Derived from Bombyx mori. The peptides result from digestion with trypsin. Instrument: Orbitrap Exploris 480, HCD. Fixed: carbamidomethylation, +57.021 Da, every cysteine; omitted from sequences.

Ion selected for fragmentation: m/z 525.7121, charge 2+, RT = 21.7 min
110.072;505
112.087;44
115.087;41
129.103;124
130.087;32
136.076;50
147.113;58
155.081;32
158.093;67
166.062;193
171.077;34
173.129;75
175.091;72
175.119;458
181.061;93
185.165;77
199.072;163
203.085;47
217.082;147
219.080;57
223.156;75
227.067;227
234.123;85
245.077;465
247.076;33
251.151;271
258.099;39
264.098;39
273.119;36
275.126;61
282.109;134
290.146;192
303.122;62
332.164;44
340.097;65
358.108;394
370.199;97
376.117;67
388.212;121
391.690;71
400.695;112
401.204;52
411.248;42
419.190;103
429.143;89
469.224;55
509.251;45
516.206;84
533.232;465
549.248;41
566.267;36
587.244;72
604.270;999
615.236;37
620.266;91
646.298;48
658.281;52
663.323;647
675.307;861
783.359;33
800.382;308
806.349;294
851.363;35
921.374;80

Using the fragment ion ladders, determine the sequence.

The precursor sits at m/z 525.7121 with charge 2+, so the neutral mass is 1049.410 Da.

y series, reading in from the C-terminus, initial value water plus a proton (19.018):
y1 175.119: +156.101 = R
y2 290.146: +115.027 = D
y3 419.190: +129.044 = E
y4 533.232: +114.042 = N
y5 604.270: +71.038 = A
y6 675.307: +71.037 = A
y7 806.349: +131.042 = M
y8 921.374: +115.025 = D
Interval from the last y ion to the full peptide (MH+): 129.04 = E

b series read N-terminus first; origin at a proton (1.007):
b2 245.077: +244.070 = possibly D + E, or M(+15.99) + P (order not shown)
b3 376.117: +131.040 = M

For the matched peptide, EDMAANEDR, the calculated mass is 1049.408 Da.

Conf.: very high, 99%
Explained peaks:
m/z 175.119: y1
m/z 290.146: y2
m/z 419.190: y3
m/z 533.232: y4
m/z 604.270: y5
m/z 675.307: y6
m/z 806.349: y7
m/z 921.374: y8
m/z 245.077: b2
m/z 376.117: b3
m/z 158.093: y1-17
m/z 273.119: y2-17
m/z 516.206: y4-17
m/z 587.244: y5-17
m/z 658.281: y6-17
m/z 227.067: b2-18
m/z 358.108: b3-18
m/z 429.143: b4-18
m/z 217.082: a2
m/z 175.091: internal MA-28
m/z 203.085: internal MA
m/z 219.080: internal DM-28
m/z 247.076: internal DM
m/z 112.087: Imm-R-17